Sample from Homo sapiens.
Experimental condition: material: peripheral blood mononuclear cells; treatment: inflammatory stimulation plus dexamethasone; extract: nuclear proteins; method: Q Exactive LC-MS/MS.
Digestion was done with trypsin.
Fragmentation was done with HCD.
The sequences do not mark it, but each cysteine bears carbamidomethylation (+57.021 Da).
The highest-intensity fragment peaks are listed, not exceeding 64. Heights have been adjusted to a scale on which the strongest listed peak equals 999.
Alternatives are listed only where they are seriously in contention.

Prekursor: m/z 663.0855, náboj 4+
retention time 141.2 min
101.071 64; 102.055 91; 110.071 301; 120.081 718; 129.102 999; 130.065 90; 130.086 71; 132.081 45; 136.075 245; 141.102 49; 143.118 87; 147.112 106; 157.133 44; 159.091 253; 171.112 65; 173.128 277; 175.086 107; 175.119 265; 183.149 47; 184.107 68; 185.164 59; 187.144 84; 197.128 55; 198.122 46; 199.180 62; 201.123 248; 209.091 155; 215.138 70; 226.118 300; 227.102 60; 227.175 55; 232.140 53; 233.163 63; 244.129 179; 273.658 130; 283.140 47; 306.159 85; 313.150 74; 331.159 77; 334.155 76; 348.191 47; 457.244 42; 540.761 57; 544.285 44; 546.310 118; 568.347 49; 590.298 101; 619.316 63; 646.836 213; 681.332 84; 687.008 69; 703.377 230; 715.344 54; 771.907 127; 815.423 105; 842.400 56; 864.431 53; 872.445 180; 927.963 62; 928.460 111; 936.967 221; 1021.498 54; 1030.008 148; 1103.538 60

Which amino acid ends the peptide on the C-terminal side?
Residue: arginine (R).

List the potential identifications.
DKSLFWENSHLLVNSFADNTRR (0.99)

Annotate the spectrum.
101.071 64 [unassigned]; 102.055 91 [imm E]; 110.071 301 [imm H]; 120.081 718 [imm F]; 129.102 999 [unassigned]; 130.065 90 [unassigned]; 130.086 71 [unassigned]; 132.081 45 [unassigned]; 136.075 245 [unassigned]; 141.102 49 [unassigned]; 143.118 87 [unassigned]; 147.112 106 [unassigned]; 157.133 44 [unassigned]; 159.091 253 [imm W]; 171.112 65 [unassigned]; 173.128 277 [internal-SL-CO]; 175.086 107 [unassigned]; 175.119 265 [y1]; 183.149 47 [unassigned]; 184.107 68 [unassigned]; 185.164 59 [unassigned]; 187.144 84 [unassigned]; 197.128 55 [unassigned]; 198.122 46 [unassigned]; 199.180 62 [internal-LL-CO]; 201.123 248 [internal-SL]; 209.091 155 [unassigned]; 215.138 70 [unassigned]; 226.118 300 [b2-H2O]; 227.102 60 [b2-NH3]; 227.175 55 [internal-LL]; 232.140 53 [unassigned]; 233.163 63 [unassigned]; 244.129 179 [b2]; 273.658 130 [y4++]; 283.140 47 [unassigned]; 306.159 85 [internal-FW-CO]; 313.150 74 [b3-H2O]; 331.159 77 [b3]; 334.155 76 [internal-FW]; 348.191 47 [internal-SLF]; 457.244 42 [unassigned]; 540.761 57 [y9++]; 544.285 44 [unassigned]; 546.310 118 [y4]; 568.347 49 [unassigned]; 590.298 101 [y10++]; 619.316 63 [unassigned]; 646.836 213 [y11++]; 681.332 84 [unassigned]; 687.008 69 [y17+++]; 703.377 230 [y12++]; 715.344 54 [y6-NH3]; 771.907 127 [y13++]; 815.423 105 [y14++]; 842.400 56 [unassigned]; 864.431 53 [unassigned]; 872.445 180 [y15++]; 927.963 62 [y16-H2O++]; 928.460 111 [y16-NH3++]; 936.967 221 [y16++]; 1021.498 54 [y17-NH3++]; 1030.008 148 [y17++]; 1103.538 60 [y18++]

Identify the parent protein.
ADP-ribosyl cyclase/cyclic ADP-ribose hydrolase 2 (BST1, Q10588), residues 104 to 125.

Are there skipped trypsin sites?
It contains 2, located after K2 and R21.

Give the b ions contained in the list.
b2 and b3.

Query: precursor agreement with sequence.
That is an error of +1.3 ppm, since the calculated m/z is 663.0847.